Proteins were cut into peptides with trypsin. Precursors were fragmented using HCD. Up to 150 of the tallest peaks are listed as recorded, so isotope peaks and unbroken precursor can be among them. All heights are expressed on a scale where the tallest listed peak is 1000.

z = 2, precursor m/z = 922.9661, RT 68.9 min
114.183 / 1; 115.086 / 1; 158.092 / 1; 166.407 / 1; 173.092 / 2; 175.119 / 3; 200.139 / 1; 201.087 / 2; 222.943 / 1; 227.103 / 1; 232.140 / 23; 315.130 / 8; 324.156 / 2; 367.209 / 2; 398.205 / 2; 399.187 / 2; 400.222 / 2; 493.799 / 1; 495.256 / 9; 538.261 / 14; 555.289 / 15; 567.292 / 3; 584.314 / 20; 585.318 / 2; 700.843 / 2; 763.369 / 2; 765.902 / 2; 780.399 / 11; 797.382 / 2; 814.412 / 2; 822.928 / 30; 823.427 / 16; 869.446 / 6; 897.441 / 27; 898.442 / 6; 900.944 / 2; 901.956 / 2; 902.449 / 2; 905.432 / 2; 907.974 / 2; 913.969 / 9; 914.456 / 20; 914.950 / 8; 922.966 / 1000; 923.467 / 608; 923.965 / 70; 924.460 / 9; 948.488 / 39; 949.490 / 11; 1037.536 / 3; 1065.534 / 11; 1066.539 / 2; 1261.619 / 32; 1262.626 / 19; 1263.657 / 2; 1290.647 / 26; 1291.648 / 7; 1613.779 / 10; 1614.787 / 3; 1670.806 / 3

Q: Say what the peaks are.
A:
m/z 175.119: y1
m/z 232.140: y2
m/z 555.289: y5
m/z 780.399: y7
m/z 948.488: y9
m/z 1261.619: y12
m/z 765.902: y14++
m/z 822.928: y15++
m/z 201.087: b2
m/z 315.130: b3
m/z 584.314: b5
m/z 897.441: b8
m/z 1065.534: b10
m/z 1290.647: b12
m/z 1613.779: b15
m/z 1670.806: b16
m/z 158.092: y1-NH3
m/z 538.261: y5-NH3
m/z 763.369: y7-NH3
m/z 700.843: y13-NH3++
m/z 814.412: y15-NH3++
m/z 567.292: b5-NH3
m/z 173.092: a2
m/z 869.446: a8
m/z 1037.536: a10
m/z 913.969: precursor-H2O++
m/z 914.456: precursor-NH3++
m/z 922.966: precursor++
m/z 227.103: internal EP
m/z 324.156: internal PPE
m/z 585.318: b5 isotope
m/z 823.427: y15++ isotope
m/z 898.442: b8 isotope
m/z 914.950: precursor-NH3++ isotope
m/z 923.467: precursor++ isotope
m/z 923.965: precursor++ 2nd isotope
m/z 924.460: precursor++ 3rd isotope
m/z 949.490: y9 isotope
m/z 1066.539: b10 isotope
m/z 1262.626: y12 isotope
m/z 1291.648: b12 isotope
m/z 1614.787: b15 isotope

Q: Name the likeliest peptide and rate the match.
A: AENLRPSEPAPQPPEGR
Confidence: 99%
Close rivals: none

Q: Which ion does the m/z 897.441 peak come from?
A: m/z 897.441 = b8; the first 8 residues (AENLRPSE), charge 1+.

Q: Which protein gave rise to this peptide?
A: Phosphatidylinositol polyphosphate 5-phosphatase type IV (INPP5E, Q9NRR6), residues 5 to 21.

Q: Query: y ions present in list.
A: y1, y2, y5, y7, y9, y12, y14 and y15.

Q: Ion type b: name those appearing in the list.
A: b2, b3, b5, b8, b10, b12, b15 and b16.